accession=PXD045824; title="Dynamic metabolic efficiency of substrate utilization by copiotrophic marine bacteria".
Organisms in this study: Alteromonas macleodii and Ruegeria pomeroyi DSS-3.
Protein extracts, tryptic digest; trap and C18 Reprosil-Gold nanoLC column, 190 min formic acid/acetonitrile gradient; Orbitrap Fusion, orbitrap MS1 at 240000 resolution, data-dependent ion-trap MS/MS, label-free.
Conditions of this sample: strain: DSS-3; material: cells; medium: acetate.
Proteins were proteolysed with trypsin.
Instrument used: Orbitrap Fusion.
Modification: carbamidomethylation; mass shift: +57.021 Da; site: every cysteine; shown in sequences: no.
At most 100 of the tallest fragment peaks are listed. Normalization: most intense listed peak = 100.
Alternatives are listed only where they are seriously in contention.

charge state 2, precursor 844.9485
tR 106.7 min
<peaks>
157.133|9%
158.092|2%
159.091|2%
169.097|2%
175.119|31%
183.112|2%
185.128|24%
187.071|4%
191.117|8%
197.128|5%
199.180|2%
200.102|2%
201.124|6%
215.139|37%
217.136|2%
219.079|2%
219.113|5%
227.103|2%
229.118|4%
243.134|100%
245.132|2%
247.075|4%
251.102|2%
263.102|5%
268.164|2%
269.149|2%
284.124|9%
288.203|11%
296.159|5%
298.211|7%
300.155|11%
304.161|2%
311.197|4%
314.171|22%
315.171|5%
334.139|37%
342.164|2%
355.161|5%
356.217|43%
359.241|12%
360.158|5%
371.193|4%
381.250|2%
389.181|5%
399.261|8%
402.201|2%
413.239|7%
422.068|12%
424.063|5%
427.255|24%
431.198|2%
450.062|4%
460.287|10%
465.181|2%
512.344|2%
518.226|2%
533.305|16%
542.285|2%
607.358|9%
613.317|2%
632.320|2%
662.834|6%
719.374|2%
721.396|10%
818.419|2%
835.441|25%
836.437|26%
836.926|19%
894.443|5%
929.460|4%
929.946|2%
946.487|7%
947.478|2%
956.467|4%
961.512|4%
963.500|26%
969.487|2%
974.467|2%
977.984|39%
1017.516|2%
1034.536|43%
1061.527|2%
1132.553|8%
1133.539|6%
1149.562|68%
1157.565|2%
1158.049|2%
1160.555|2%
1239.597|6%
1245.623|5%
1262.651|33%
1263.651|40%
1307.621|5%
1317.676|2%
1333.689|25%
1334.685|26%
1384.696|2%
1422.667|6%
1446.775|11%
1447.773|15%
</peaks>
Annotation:
175.119 → y1
288.203 → y2
359.241 → y3
460.287 → y4
607.358 → y5
721.396 → y6
835.441 → y7
963.500 → y8
1034.536 → y9
1149.562 → y10
1262.651 → y11
1333.689 → y12
1446.775 → y13
243.134 → b2
356.217 → b3
427.255 → b4
158.092 → y1-NH3
818.419 → y7-NH3
1017.516 → y9-NH3
1245.623 → y11-NH3
215.139 → a2
399.261 → a4
836.437 → precursor-NH3^2
157.133 → internal LA-CO
185.128 → internal LA
187.071 → internal DA
200.102 → internal AQ
201.124 → internal LD-CO
229.118 → internal LD
296.159 → internal ELA-H2O
298.211 → internal LAL
300.155 → internal ALD
314.171 → internal ELA
371.193 → internal ALDA
413.239 → internal LALD
1263.651 → y11+i
1334.685 → y12+i
1447.773 → y13+i
Proposed peptides:
* IELALDAQNNFTALR - 99%
Modifications: none
Calculated monoisotopic mass: 1687.8893 Da
Error: -4.1 ppm
Backbone bonds with an ion: 13 of 14
Species: Ruegeria pomeroyi
Observed mass: 1687.882 Da
Stretches of unproven order: I1-E2